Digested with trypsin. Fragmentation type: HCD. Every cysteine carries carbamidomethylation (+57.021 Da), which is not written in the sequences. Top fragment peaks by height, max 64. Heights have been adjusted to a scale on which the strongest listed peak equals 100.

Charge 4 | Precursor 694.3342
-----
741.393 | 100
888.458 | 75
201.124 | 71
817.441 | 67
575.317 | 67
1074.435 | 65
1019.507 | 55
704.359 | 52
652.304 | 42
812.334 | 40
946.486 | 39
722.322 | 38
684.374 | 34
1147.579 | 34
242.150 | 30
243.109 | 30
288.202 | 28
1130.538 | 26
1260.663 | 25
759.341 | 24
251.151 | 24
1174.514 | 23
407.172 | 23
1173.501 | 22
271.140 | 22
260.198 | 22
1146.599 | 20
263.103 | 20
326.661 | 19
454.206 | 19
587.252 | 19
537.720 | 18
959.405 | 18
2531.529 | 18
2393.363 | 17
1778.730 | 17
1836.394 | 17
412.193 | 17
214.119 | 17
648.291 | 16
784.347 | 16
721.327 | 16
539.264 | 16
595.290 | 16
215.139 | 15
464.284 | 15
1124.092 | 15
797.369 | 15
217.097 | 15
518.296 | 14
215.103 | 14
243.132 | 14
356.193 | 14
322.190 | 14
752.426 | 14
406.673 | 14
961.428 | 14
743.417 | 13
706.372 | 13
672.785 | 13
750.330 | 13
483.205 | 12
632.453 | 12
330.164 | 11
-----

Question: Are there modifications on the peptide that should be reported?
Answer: Negative.

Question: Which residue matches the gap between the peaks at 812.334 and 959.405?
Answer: The match is phenylalanine (F): gap 147.071, residue mass 147.068.

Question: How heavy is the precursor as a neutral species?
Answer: The m/z less the proton mass (1.00728), all multiplied by 4, is 2773.308 Da.

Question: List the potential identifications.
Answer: LHATDNCFDVVNGALQMFGGYGFLK - 99%

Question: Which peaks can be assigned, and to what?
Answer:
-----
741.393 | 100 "y7"
888.458 | 75 "y8"
201.124 | 71 "?"
817.441 | 67 "?"
575.317 | 67 "?"
1074.435 | 65 "b9"
1019.507 | 55 "y9"
704.359 | 52 "?"
652.304 | 42 "b6"
812.334 | 40 "b7"
946.486 | 39 "?"
722.322 | 38 "b13^2+"
684.374 | 34 "y6"
1147.579 | 34 "y10"
242.150 | 30 "internal LQ"
243.109 | 30 "internal NGA"
288.202 | 28 "?"
1130.538 | 26 "y10-NH3"
1260.663 | 25 "y11"
759.341 | 24 "?"
251.151 | 24 "b2"
1174.514 | 23 "b10 isotope"
407.172 | 23 "?"
1173.501 | 22 "b10"
271.140 | 22 "internal VNG"
260.198 | 22 "y2"
1146.599 | 20 "?"
263.103 | 20 "internal FD"
326.661 | 19 "b6^2+"
454.206 | 19 "?"
587.252 | 19 "b10^2+"
537.720 | 18 "b9^2+"
959.405 | 18 "b8"
2531.529 | 18 "?"
2393.363 | 17 "?"
1778.730 | 17 "?"
1836.394 | 17 "?"
412.193 | 17 "?"
214.119 | 17 "internal VN"
648.291 | 16 "?"
784.347 | 16 "a7"
721.327 | 16 "?"
539.264 | 16 "?"
595.290 | 16 "?"
215.139 | 15 "?"
464.284 | 15 "y4"
1124.092 | 15 "?"
797.369 | 15 "?"
217.097 | 15 "?"
518.296 | 14 "?"
215.103 | 14 "internal DV"
243.132 | 14 "?"
356.193 | 14 "internal NGAL"
322.190 | 14 "b3"
752.426 | 14 "?"
406.673 | 14 "b7^2+"
961.428 | 14 "?"
743.417 | 13 "?"
706.372 | 13 "?"
672.785 | 13 "?"
750.330 | 13 "?"
483.205 | 12 "?"
632.453 | 12 "?"
330.164 | 11 "?"
-----

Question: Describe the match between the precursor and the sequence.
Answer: The calculated m/z is 694.3321, so the error is +3.0 ppm.